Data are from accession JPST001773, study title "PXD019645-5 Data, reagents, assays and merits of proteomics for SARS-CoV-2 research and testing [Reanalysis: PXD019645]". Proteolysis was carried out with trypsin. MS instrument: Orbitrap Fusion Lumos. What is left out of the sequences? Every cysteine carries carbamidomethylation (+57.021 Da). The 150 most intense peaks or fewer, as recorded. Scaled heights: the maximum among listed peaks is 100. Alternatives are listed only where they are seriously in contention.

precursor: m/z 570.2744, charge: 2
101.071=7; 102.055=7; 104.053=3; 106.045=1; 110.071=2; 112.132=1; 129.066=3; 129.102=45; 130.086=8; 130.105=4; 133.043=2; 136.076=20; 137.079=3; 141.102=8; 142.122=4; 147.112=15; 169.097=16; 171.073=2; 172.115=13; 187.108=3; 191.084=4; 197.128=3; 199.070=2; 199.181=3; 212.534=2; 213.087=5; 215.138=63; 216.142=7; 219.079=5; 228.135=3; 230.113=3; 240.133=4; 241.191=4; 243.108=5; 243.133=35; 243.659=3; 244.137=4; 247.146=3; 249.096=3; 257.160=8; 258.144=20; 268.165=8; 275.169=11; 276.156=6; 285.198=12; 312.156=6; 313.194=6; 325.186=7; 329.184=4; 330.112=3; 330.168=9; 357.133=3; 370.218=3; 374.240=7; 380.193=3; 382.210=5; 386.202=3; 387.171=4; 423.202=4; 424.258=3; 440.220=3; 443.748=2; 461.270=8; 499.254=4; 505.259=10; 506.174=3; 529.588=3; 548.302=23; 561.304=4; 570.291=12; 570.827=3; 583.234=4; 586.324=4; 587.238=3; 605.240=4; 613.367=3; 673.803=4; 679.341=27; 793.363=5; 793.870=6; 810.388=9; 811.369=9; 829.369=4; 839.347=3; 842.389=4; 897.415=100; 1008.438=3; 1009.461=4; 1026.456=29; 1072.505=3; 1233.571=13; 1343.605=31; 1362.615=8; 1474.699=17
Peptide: IESMMSSVQK
Match probability: 99%
Molecular formula: C46H82N12O17S2; Calculated monoisotopic mass: 1138.5362 Da; Precursor mass error: -1.7 ppm; Backbone bonds with an ion: 9 of 9; Residues whose order the peaks leave open: none
Peak labels:
147.11  y1+
275.17  y2+
374.24  y3+
461.27  y4+
548.30  y5+
679.34  y6+
810.39  y7+
897.42  y8+
1026.46  y9+
243.13  b2+
330.17  b3+
129.10  y1-H2O+
130.09  y1-NH3+
257.16  y2-H2O+
258.14  y2-NH3+
793.36  y7-NH3+
1008.44  y9-H2O+
312.16  b3-H2O+
215.14  a2+
169.10  int(SV-H2O)
187.11  int(SV)
191.08  int(SM-CO)
219.08  int(SM)
228.14  int(VQ)
101.07  imm Q
102.06  imm E
104.05  imm M
130.11  y1-H2O+ 13C
216.14  a2+ 13C
244.14  b2+ 13C